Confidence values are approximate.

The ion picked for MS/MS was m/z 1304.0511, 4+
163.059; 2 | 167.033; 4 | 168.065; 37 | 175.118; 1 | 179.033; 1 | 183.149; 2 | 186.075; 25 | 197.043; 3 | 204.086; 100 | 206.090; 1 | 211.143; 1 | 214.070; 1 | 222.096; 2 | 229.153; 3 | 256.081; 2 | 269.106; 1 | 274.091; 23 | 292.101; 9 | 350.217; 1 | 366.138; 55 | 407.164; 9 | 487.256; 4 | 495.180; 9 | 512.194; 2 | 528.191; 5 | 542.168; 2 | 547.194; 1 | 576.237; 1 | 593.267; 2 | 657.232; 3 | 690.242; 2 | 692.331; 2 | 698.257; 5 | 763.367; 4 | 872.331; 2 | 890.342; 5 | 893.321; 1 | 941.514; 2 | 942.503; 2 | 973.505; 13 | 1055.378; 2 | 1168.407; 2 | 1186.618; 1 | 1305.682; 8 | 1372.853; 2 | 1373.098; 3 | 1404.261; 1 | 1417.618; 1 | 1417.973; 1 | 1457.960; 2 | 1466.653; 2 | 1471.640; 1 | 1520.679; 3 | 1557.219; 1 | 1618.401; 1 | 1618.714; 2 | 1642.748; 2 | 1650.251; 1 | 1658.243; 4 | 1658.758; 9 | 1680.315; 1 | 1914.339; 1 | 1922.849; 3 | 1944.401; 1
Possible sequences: not identified
Neutral mass: 5212.175 Da

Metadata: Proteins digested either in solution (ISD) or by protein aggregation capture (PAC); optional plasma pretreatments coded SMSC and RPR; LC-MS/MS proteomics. Proteins were digested with trypsin. Fragmentation mode: HCD.